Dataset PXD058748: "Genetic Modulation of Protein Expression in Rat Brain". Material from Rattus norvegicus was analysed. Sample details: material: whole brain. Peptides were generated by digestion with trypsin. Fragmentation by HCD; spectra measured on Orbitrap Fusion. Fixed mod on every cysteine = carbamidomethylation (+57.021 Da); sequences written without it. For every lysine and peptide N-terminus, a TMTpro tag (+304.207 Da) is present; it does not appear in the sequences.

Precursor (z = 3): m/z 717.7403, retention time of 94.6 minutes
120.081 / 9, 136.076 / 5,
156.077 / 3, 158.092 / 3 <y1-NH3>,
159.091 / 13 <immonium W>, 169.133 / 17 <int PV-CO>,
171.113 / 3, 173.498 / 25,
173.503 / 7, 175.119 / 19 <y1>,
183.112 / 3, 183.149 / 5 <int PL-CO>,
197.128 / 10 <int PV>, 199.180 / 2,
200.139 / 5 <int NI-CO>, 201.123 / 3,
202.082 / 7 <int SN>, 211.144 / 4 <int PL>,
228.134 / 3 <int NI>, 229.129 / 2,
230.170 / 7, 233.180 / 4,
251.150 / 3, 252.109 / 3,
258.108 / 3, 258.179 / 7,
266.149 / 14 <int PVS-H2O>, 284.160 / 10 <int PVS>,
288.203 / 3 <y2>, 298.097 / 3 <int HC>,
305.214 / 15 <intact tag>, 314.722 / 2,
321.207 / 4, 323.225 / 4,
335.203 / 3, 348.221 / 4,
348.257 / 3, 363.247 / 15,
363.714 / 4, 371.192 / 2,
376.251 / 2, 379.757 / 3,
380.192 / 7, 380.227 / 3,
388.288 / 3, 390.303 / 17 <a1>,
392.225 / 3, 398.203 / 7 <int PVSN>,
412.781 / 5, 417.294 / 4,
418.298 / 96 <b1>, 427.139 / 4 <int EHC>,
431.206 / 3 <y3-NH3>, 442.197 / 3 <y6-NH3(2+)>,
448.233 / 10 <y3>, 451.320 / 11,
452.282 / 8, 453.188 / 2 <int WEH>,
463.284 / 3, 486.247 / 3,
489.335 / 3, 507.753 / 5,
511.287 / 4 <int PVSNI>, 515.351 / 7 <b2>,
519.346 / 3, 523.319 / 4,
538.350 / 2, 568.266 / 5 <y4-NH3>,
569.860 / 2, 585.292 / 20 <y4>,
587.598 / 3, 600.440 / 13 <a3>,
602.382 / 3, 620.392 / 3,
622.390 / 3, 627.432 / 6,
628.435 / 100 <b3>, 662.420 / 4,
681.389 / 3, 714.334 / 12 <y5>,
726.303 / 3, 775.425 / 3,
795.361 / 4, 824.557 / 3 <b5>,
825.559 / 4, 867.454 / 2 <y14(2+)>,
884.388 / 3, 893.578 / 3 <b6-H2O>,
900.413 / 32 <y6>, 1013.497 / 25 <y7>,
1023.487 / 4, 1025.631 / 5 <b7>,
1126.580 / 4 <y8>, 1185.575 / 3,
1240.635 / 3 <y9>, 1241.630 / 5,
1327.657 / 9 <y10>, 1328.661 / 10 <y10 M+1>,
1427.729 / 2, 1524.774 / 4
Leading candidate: IPLPVSNILWEHCIR
Confidence: secure
Modified residues: only the fixed ones
Elemental formula: C93[13C]7H160N24[15N]2O24S
Monoisotopic mass: 2150.1995 Da
Error: -0.2 ppm
Share of listed intensity explained: 67%
Precursor neutral mass: 2150.199 Da